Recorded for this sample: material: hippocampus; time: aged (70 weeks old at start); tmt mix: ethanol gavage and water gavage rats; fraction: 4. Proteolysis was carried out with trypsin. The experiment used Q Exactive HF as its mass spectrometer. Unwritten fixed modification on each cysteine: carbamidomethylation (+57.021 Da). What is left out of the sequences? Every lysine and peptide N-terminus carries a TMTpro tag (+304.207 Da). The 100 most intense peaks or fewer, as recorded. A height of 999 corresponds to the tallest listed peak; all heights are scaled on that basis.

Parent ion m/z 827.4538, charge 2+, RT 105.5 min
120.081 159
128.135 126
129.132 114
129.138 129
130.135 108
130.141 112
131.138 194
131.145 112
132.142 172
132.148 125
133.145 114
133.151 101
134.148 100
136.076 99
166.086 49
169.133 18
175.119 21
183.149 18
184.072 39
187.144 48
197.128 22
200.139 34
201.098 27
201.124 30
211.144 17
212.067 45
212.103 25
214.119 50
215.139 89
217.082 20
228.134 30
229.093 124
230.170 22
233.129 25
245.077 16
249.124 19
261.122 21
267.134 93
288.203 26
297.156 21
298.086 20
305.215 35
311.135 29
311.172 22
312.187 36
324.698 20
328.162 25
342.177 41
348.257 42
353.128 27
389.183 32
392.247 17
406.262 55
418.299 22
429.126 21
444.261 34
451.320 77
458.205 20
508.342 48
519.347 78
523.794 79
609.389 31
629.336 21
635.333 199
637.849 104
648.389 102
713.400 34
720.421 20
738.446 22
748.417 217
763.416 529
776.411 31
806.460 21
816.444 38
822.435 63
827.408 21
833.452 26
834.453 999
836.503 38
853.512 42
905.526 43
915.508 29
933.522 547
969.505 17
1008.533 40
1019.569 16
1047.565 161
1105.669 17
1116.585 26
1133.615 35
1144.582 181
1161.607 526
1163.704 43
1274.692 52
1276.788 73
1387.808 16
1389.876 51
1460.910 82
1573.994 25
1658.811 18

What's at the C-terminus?
Phenylalanine, written F.

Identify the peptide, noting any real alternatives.
- TLEDAVNNIITF | confident

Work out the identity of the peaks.
120.081 = Imm-F; 128.135 = tag reporter; 129.132 = tag reporter; 129.138 = tag reporter; 130.135 = tag reporter; 130.141 = tag reporter; 131.138 = tag reporter; 131.145 = tag reporter; 132.142 = tag reporter; 132.148 = tag reporter; 133.145 = tag reporter; 133.151 = tag reporter; 134.148 = tag reporter; 166.086 = y1; 187.144 = int(IT-CO); 197.128 = int(IT-H2O); 200.139 = int(NI-CO); 201.098 = int(NN-CO); 214.119 = int(VN); 215.139 = int(IT); 217.082 = int(ED-CO); 228.134 = int(NI); 229.093 = int(NN); 245.077 = int(ED); 249.124 = y2-H2O; 267.134 = y2; 305.215 = intact tag; 328.162 = int(VNN); 342.177 = int(NNI); 406.262 = b1; 519.347 = b2; 648.389 = b3; 763.416 = b4; 806.460 = a5; 816.444 = b5-H2O; 834.453 = b5; 905.526 = a6; 915.508 = b6-H2O; 933.522 = b6; 1019.569 = a7; 1047.565 = b7; 1133.615 = a8; 1144.582 = b8-NH3; 1161.607 = b8; 1274.692 = b9

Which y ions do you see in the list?
y1 and y2.

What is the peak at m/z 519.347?
The ion observed at m/z 519.347 is b2. It represents the first 2 residues (TL), charge 1+.

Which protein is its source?
Coatomer subunit gamma (Copg2, A0ABK0L4I3), residues 808 to 819.